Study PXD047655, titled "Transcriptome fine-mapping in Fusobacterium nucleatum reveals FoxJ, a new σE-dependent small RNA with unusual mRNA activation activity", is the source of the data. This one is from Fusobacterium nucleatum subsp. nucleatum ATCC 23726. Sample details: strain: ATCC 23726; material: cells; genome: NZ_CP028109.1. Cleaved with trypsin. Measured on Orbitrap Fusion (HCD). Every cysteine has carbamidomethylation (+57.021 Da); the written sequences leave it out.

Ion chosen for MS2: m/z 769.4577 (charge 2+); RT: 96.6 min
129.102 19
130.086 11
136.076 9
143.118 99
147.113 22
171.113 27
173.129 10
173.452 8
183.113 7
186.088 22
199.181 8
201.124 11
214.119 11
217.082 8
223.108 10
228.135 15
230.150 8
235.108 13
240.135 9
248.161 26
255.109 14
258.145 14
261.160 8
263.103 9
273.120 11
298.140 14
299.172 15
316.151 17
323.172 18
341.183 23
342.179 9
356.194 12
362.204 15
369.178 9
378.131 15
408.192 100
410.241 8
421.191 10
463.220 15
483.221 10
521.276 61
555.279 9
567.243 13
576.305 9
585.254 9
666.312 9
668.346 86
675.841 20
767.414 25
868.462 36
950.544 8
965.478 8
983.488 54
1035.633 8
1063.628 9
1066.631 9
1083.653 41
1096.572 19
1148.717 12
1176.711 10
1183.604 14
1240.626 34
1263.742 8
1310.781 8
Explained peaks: 147.11: y1; 362.20: y3; 1083.65: y9; 1310.78: y11; 228.14: b3; 342.18: b4; 950.54: b9; 1063.63: b10; 1176.71: b11; 1263.74: b12; 129.10: y1-H2O; 130.09: y1-NH3; 258.15: y2-NH3; 1066.63: y9-NH3; 1035.63: a10; 1148.72: a11
Top hit: GAVNLPLREILSQK (confidence 0.90)
Mods: none
Chemical formula: C68H120N20O20
Theoretical neutral mass: 1536.8988 Da
Explained intensity: 18%
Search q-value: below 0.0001
From protein: Rhodanese-like protein (HMPREF0397_1546, D5REB1)
Precursor neutral mass: 1536.901 Da
Stretches of unproven order: G1-V3, P6-E9
Apparently also in the isolation window: GIQGSIDTVFLCTK [z=2] - 171.11: b2; 248.16: y2; 299.17: b3; 356.19: b4; 408.19: y3; 521.28: y4; 668.35: y5; 767.41: y6; 868.46: y7; 983.49: y8; 1096.57: y9; 1183.60: y10; 1240.63: y11